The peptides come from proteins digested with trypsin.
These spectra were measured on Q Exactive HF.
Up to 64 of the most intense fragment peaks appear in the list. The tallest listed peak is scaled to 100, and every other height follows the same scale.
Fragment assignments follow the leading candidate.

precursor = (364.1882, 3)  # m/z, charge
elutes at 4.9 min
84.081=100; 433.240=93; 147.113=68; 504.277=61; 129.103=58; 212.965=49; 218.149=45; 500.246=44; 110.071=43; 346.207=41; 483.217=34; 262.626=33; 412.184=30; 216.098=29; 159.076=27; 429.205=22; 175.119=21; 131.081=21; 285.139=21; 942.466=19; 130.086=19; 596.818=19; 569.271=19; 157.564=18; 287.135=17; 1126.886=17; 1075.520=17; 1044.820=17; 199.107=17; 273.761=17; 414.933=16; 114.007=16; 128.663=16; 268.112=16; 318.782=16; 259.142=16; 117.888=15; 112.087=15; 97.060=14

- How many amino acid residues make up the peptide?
  12 residues in total.

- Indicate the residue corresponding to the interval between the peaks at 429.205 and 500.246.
  A difference of 71.041 is observed; it matches alanine (A), residue mass 71.037.

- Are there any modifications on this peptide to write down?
  No, nothing to report.

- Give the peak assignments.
  84.081 [imm K-NH3], 129.103 [y1-H2O], 130.086 [y1-NH3], 131.081 [internal AS-CO], 147.113 [y1], 159.076 [internal AS], 216.098 [internal ASG], 218.149 [y2], 285.139 [b6-H2O++], 287.135 [internal ASGA], 346.207 [y4], 412.184 [b4-NH3], 429.205 [b4], 433.240 [y5], 483.217 [b5-NH3], 500.246 [b5], 504.277 [y6], 569.271 [b6-H2O]

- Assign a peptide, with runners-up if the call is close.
  KDANASASGAAK (prob. 0.99)

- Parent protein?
  Matrin 3 (MATR3, A0AAA9TE63), residues 702 to 713.

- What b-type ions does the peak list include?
  b4 and b5.